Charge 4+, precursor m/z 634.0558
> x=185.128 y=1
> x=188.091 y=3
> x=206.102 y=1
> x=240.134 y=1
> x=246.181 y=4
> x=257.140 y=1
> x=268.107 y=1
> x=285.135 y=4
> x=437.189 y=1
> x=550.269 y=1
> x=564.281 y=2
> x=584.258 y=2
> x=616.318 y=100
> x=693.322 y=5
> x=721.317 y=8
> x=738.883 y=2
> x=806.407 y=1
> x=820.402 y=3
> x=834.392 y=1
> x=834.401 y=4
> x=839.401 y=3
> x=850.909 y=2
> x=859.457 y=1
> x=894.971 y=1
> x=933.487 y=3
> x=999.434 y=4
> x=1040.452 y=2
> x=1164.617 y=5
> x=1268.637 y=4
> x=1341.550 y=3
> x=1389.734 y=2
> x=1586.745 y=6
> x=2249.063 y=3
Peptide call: FHGNQHLISGAEDGHIC[Carbamidomethyl]IWDVK
Conf.: high, 90%
Also possible: none found
Mods: carbamidomethylation on C17
Backbone bonds with an ion: 7 of 21
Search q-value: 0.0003
Protein: p21-activated protein kinase-interacting protein 1 (Pak1ip1, Q9DCE5)
Protein's organism: Mus musculus
Order not shown by the fragments: F1-H2, G3-Q5, I8-H15, C17-D20, V21-K22
Identified fragments: y2 at 246.181; a2 at 257.140; b2 at 285.135; internal HGNQ at 437.189; b5 at 584.258; a6 at 693.322; b6 at 721.317; a7 at 806.407; y6 at 820.402; b7 at 834.401; y7 at 933.487; y20 at 2249.063

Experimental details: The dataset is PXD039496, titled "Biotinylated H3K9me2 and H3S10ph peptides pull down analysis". Source species: Mus musculus. Recorded for this sample: strain: EGFP-SSC cell line; material: spermatogonial stem cell lysate; treatment: H3S10ph peptide bait; time: 48 h differentiation co-culture; extract: biotin-streptavidin peptide pull-down, on-bead digest. Proteins were subjected to digestion with trypsin. The instrument was Orbitrap Fusion Lumos. The software merged each recognised isotope cluster into one peak at charge 1.